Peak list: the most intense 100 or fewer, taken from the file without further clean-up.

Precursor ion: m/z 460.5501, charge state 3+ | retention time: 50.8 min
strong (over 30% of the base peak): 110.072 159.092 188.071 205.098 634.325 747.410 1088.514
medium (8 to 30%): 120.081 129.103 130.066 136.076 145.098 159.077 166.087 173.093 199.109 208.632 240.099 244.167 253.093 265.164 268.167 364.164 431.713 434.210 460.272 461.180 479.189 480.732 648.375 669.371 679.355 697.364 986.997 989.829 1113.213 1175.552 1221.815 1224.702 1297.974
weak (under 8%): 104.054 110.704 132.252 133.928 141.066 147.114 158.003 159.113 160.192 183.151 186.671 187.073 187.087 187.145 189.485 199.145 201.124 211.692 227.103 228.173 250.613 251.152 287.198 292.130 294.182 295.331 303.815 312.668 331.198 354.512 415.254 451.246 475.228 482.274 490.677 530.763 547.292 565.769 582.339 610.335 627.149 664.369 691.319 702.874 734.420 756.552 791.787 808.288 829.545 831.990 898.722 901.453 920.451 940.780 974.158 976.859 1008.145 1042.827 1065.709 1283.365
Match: PEHDPIRDQSW
Certainty: 99%
Precursor error: +1.4 ppm
Bonds covered: 7 of 10
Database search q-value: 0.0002
Organism: Homo sapiens
Residues the ladder does not order: P1-E2, P5-I6, R7-D8
Peak identities: 205.098 y1, 292.130 y2, 691.319 y5, 901.453 y7, 227.103 b2, 364.164 b3, 479.189 b4, 240.099 b4^2, 480.732 b8^2, 1088.514 b9, 1175.552 b10, 187.087 y1-H2O, 199.109 a2, 482.274 internal DPIR, 610.335 internal PIRDQ, 697.364 internal PIRDQS, 110.072 immonium H, 159.092 immonium W

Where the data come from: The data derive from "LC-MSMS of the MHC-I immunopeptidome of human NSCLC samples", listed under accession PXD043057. Sample source (organism): Homo sapiens. The sample: material: lung tumor tissue; clinical group: non-small cell lung carcinoma; extract: MHC class I immunoprecipitation (W6/32), eluted peptides. There was no protease digestion in this experiment. Instrument | orbitrap.